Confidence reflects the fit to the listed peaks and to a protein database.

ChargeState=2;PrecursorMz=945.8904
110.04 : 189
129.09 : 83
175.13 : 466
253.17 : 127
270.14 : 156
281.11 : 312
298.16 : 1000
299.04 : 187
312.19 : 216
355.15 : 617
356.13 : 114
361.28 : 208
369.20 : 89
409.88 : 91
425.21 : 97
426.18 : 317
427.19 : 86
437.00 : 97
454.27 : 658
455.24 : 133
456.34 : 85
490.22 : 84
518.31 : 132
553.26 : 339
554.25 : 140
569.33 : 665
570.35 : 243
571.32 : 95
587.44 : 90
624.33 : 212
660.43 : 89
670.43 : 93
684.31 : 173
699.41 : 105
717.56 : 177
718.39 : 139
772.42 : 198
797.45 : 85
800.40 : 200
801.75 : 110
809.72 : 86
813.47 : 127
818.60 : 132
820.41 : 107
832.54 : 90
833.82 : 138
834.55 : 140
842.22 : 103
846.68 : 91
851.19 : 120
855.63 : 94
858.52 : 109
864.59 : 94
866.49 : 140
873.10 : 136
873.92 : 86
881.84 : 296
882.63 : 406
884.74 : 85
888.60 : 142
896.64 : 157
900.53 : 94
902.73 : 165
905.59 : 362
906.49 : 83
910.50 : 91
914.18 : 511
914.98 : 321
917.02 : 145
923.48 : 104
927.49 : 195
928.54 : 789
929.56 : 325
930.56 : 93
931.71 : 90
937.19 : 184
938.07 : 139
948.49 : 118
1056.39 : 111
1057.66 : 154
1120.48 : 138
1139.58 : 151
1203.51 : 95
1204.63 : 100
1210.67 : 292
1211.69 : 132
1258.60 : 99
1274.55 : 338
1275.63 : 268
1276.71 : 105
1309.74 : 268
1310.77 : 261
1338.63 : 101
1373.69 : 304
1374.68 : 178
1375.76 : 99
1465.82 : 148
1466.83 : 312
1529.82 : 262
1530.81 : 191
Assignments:
| m/z | ion |
|---|---|
| 110.04 | imm(H) |
| 175.13 | y1 |
| 270.14 | a2 |
| 298.16 | b2 |
| 312.19 | y2 |
| 355.15 | b3 |
| 356.13 | b3 13C |
| 425.21 | y3 |
| 426.18 | a4 |
| 454.27 | b4 |
| 455.24 | b4 13C |
| 553.26 | b5 |
| 554.25 | b5 13C |
| 569.33 | y5 |
| 570.35 | y5 13C |
| 624.33 | b6 |
| 684.31 | y6 |
| 797.45 | y14^2 |
| 813.47 | y7 |
| 937.19 | prec-18^2 |
| 1120.48 | y9 |
| 1338.63 | y11 |
Suggested sequence: C[+57.0215]HGVVAM[+15.9949]C[+57.0215]M[+15.9949]EDGSIHR (0.99)
Mods: carbamidomethylation on C1, oxidation on M7, carbamidomethylation on C8 and oxidation on M9; Chemical formula: C73H119N25O26S4; Monoisotopic mass: 1889.7641 Da; Matched intensity: 33%; Bonds covered: 12 of 15; Protein's organism: Toxoplasma gondii; Measured neutral mass: 1889.766 Da; Order not fixed by the main ion series: C1-H2, C8-M9, G12-S13

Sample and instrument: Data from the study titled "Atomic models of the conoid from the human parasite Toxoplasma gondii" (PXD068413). The material is from Toxoplasma gondii. Protease used: trypsin. What were the spectra measured on? Orbitrap Eclipse. Expect fragment mass errors of up to 0.5 m/z.